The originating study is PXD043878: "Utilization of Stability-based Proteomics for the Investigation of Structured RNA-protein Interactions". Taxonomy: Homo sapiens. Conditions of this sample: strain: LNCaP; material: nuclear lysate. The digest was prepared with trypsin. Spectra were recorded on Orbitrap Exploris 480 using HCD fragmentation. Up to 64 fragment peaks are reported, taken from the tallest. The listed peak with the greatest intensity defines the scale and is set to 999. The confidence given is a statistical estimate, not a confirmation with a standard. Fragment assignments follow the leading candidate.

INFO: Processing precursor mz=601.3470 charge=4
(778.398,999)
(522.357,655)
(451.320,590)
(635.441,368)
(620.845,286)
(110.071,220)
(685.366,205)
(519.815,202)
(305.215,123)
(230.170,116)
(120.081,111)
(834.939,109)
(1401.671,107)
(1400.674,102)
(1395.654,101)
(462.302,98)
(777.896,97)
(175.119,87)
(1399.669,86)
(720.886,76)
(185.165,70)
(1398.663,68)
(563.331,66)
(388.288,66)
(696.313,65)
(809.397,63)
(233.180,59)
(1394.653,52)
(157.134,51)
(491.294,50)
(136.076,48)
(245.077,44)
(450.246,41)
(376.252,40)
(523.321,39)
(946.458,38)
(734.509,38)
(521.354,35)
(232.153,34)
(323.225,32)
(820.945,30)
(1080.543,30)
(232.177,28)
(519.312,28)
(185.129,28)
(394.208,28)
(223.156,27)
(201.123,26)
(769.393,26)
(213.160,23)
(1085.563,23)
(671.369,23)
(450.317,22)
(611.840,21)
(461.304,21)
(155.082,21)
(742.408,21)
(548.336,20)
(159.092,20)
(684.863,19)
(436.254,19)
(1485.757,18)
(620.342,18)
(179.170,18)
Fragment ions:
- 451.320: y1 +K(tmtpro)
- 522.357: y2 +A
- 635.441: y3 +L
- 734.509: y4 +V
- 491.294: b1 +(tmtpro)-W
- 462.302: b2²⁺ +K(tmtpro)
- 519.815: b3²⁺ +D
- 563.331: b4²⁺ +S
- 620.845: b5²⁺ +D
- 685.366: b6²⁺ +E
- 720.886: b7²⁺ +A
- 778.398: b8²⁺ +D
- 834.939: b9²⁺ +L
- 611.840: b5-H2O²⁺
- 769.393: b8-H2O²⁺
- 157.134: internal LA-CO
- 185.129: internal LA
- 185.165: internal LV-CO
- 213.160: internal LV
- 245.077: internal DE
- 548.336: internal K(tmtpro)D
- 159.092: imm(W)
- 305.215: tag ion
Proposed peptides:
1. (tmtpro)-WK(tmtpro)DSDEADLVLAK(tmtpro) (0.99)
PTMs: a TMTpro tag on the N-terminus, a TMTpro tag on K2 and a TMTpro tag on K13
Error: -3.6 ppm
Intensity explained: 66%
Backbone bonds with an ion: 12 of 12
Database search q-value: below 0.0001
Order taken from the database: none